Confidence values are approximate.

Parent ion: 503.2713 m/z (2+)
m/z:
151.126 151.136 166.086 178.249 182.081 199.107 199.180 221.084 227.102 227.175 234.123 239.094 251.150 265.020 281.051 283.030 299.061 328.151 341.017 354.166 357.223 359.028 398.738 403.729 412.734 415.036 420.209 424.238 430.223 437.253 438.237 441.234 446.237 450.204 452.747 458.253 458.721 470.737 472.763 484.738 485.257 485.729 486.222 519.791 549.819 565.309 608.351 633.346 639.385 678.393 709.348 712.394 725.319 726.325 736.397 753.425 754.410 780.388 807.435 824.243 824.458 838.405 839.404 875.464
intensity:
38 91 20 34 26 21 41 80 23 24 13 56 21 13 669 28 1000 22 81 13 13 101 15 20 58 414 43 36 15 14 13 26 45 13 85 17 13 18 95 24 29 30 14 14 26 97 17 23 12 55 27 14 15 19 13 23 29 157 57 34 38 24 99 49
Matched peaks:
ion	m/z
y1 +Y	182.081
y5	565.309
y6 +L	678.393
y7 +E	807.435
y8^2+ +P	452.747
b2 +TP	199.107
b3 +E	328.151
b4 +L	441.234
b7 +GRV	753.425
b8 +A	824.458
b8^2+	412.734
b7-17	736.397
b8-18^2+	403.729
Possible sequences:
1. TPELGRVAY, 90%
Mods: none; Formula: C45H72N12O14; Calculated mass: 1004.5291 Da; Precursor mass error: -1.0 ppm; Share of listed intensity explained: 13%; Cleavages seen: 6 of 8; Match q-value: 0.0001; From protein: Putative RNA-binding protein 15B (RBM15B, Q8NDT2); Location: 176-184; Taxon: Homo sapiens; Residues whose order the peaks leave open: G5-V7

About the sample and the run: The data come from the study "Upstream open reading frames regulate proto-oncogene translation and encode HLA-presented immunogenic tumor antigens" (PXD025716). This one is from Homo sapiens. Sample conditions: material: CD34-enriched hematopoietic progenitor cells from mobilized blood; clinical group: benign (no hematological malignancy); extract: HLA class I peptides (W6/32 immunoaffinity); method: nano-LC-MS/MS, Orbitrap Fusion Lumos, CID, positive. The peptides were not produced by a protease digestion step. Fragmentation = CID.